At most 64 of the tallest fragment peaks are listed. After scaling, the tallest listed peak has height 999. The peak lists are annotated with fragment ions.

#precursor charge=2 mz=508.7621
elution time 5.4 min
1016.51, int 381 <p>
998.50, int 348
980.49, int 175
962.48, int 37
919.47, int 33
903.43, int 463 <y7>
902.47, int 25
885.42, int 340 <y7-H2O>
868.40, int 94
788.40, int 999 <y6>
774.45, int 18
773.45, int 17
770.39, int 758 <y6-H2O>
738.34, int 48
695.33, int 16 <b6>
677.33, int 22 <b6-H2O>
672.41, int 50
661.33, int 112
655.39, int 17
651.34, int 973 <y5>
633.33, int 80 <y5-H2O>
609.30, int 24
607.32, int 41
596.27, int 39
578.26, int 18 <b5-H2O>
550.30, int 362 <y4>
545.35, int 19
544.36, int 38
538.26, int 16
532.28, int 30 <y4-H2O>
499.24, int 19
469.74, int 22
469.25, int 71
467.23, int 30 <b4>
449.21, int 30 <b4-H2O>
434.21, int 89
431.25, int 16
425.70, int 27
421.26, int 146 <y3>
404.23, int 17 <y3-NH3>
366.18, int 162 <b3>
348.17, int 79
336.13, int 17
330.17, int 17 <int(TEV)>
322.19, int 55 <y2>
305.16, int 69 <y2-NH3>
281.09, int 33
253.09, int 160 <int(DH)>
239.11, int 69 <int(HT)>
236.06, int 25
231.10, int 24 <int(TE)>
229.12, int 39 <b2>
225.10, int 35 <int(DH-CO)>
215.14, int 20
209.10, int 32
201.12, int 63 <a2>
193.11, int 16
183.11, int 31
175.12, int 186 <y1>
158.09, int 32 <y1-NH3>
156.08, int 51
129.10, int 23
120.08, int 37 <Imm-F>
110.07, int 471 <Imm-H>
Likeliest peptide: LDHTEVFR [confident, 99%]
Modified residues: none
Formula: C45H69N13O14
Calculated monoisotopic mass: 1015.5087 Da
Share of listed intensity explained: 78%
Bonds covered: 7 of 7
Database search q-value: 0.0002
Stretches of unproven order: none

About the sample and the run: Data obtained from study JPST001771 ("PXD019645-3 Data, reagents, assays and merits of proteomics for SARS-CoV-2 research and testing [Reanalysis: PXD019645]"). The sample: material: cells. Protease used: trypsin. Data acquired on Orbitrap Fusion Lumos.